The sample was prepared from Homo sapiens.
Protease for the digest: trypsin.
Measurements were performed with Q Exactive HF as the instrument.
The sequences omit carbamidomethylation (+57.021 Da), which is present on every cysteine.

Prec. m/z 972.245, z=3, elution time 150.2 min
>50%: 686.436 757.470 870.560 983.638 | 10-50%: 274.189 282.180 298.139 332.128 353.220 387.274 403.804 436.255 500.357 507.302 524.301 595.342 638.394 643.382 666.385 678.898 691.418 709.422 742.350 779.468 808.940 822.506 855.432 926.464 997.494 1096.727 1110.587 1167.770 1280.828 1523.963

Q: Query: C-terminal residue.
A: Arginine (R)

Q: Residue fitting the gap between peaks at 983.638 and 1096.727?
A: The gap amounts to 113.089; the matching residue is leucine or isoleucine (L/I) at residue mass 113.084.

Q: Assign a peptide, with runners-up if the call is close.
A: {"MEAPAELLAALPALATALALLLAWLLVR": "high"}

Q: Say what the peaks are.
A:
y2: 274.189
int(ALP): 282.180
int(EAP): 298.139
b3: 332.128
int(AALP): 353.220
y3: 387.274
y4: 500.357
int(PAELLA): 595.342
y5: 686.436
b7: 742.350
y6: 757.470
b8: 855.432
y7: 870.560
b9: 926.464
y8: 983.638
b10: 997.494
y9: 1096.727
b11: 1110.587
y10: 1167.770
y11: 1280.828
y14: 1523.963

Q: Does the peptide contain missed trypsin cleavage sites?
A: Zero.

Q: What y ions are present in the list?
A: y2, y3, y4, y5, y6, y7, y8, y9, y10, y11 and y14.

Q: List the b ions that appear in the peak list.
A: b3, b7, b8, b9, b10 and b11.

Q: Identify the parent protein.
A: Matrix-remodeling-associated protein 7 (MXRA7, P84157), residues 1 to 28.